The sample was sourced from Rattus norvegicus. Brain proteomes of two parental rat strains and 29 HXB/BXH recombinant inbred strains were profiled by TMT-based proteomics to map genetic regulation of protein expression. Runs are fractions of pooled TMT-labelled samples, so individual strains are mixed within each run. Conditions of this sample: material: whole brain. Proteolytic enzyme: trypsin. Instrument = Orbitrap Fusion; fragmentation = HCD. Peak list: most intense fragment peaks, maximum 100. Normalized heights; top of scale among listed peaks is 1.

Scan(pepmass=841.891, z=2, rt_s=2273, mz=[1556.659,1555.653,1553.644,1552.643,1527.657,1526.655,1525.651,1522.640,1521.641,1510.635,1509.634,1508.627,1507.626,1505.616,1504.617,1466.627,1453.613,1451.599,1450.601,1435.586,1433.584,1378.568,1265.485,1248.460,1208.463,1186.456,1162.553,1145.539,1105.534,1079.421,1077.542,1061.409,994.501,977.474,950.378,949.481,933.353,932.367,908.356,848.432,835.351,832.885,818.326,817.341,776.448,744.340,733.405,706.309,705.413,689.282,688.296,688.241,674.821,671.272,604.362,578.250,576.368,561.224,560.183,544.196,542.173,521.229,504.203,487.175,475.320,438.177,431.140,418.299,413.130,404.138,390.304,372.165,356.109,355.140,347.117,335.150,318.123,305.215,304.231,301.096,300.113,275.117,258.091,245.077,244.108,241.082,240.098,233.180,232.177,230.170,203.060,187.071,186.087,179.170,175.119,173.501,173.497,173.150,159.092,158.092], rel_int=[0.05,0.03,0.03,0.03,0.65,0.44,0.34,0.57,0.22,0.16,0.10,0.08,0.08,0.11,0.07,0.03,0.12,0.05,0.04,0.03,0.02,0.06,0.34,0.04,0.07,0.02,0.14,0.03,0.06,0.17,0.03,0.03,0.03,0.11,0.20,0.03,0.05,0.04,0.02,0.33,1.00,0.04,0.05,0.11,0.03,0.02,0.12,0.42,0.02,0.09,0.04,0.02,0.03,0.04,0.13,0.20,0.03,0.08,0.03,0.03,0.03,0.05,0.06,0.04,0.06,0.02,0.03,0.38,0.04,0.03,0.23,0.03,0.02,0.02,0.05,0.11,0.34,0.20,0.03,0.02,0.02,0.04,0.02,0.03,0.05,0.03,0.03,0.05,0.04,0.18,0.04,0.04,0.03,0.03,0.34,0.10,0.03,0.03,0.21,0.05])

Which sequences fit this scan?
[+304.2071]-LGEEDEQGWC[+57.0215]R
Chance of being right: 99%

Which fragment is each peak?
* 175.119 = y1+ +R
* 335.150 = y2+ +C[+57.0215]
* 521.229 = y3+ +W
* 578.250 = y4+ +G
* 706.309 = y5+ +Q
* 835.351 = y6+ +E
* 950.378 = y7+ +D
* 1079.421 = y8+ +E
* 1208.463 = y9+ +E
* 1265.485 = y10+ +G
* 418.299 = b1+ +[+304.2071]-L
* 475.320 = b2+ +G
* 604.362 = b3+ +E
* 733.405 = b4+ +E
* 848.432 = b5+ +D
* 977.474 = b6+ +E
* 1105.534 = b7+ +Q
* 1162.553 = b8+ +G
* 158.092 = y1-NH3+
* 318.123 = y2-NH3+
* 504.203 = y3-NH3+
* 561.224 = y4-NH3+
* 689.282 = y5-NH3+
* 817.341 = y6-H2O+
* 818.326 = y6-NH3+
* 932.367 = y7-H2O+
* 933.353 = y7-NH3+
* 1061.409 = y8-H2O+
* 1248.460 = y10-NH3+
* 390.304 = a1+
* 576.368 = a3+
* 705.413 = a4+
* 949.481 = a6+
* 1077.542 = a7+
* 832.885 = precursor-H2O++
* 186.087 = int. QG
* 187.071 = int. GE
* 244.108 = int. GW
* 245.077 = int. ED
* 347.117 = int. WC[+57.0215]
* 372.165 = int. QGW
* 404.138 = int. GWC[+57.0215]
* 431.140 = int. GEED
* 159.092 = W immonium
* 305.215 = whole tag

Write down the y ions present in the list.
y1, y2, y3, y4, y5, y6, y7, y8, y9 and y10.

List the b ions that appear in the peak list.
b1, b2, b3, b4, b5, b6, b7 and b8.